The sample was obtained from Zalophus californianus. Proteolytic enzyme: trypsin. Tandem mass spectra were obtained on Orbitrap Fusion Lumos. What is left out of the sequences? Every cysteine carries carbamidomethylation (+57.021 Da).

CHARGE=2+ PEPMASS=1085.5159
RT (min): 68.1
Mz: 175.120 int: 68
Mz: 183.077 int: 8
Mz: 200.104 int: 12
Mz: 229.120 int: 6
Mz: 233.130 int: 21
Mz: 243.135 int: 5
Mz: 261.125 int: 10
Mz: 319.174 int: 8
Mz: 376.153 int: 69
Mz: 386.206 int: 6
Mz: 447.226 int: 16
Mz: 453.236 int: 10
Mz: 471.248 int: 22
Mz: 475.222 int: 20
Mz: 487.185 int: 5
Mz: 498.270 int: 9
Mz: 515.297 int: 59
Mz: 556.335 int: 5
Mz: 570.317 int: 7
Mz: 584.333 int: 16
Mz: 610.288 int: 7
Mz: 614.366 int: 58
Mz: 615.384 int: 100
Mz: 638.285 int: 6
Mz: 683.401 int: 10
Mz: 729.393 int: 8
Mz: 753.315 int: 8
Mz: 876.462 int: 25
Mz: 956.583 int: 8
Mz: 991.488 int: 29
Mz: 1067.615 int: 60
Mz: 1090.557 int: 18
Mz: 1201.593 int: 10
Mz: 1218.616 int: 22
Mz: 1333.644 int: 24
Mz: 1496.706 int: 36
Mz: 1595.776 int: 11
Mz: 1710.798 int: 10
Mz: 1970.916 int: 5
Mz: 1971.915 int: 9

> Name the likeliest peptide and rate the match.
1. AQPYDVYDQVDFDVPVGSR - very strong

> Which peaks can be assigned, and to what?
175.120 is y1 | 183.077 is b2-NH3 | 200.104 is b2 | 233.130 is PY-CO internal | 261.125 is PY internal | 319.174 is y3 | 376.153 is PYD internal | 475.222 is PYDV internal | 498.270 is y5-NH3 | 515.297 is y5 | 614.366 is y6 | 638.285 is PYDVY internal | 729.393 is y7 | 753.315 is PYDVYD internal | 876.462 is y8 | 991.488 is y9 | 1090.557 is y10 | 1201.593 is y11-NH3 | 1218.616 is y11 | 1333.644 is y12 | 1496.706 is y13 | 1595.776 is y14 | 1710.798 is y15 | 1970.916 is y17 | 1971.915 is y17 iso1

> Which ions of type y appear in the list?
y1, y3, y5, y6, y7, y8, y9, y10, y11, y12, y13, y14, y15 and y17.

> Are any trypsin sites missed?
No site was missed.

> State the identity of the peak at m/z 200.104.
The ion at m/z 200.104 is b2, corresponding to the first 2 residues (AQ), charge 1+.

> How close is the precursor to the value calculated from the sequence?
Against the calculated m/z of 1085.5080, the error is +7.3 ppm.